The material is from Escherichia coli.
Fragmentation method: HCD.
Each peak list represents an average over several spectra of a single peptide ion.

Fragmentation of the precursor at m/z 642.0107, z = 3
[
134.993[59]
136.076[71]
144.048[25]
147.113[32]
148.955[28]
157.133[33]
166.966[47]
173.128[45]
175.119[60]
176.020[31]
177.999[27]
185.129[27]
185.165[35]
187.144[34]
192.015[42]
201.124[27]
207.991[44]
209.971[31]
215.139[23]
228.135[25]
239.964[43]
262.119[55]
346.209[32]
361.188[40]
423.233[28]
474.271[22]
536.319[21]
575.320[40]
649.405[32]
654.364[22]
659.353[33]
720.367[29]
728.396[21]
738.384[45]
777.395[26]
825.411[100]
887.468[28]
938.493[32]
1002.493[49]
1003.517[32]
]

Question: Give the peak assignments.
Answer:
147.11,y1 +K
346.21,y3 +AQ
575.32,y5 +TQ
738.38,y6 +Y
825.41,y7 +S
938.49,y8 +L
262.12,b2 +FN
361.19,b3 +V
474.27,b4 +L
659.35,b6 +NA
887.47,b8 +ID
720.37,y6-H2O
136.08,imm. Y

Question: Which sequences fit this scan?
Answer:
#1 FNVLNAIDVLSYTQAQK [firm, 99%]

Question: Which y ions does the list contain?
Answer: y1, y3, y5, y6, y7 and y8.

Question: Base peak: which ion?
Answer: Assignment for m/z 825.411: y7, i.e. the last 7 residues (SYTQAQK), charge 1+.

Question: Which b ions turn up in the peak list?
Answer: b2, b3, b4, b6 and b8.

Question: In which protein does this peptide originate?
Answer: Outer membrane protein TolC (tolC, P02930), residues 136 to 152.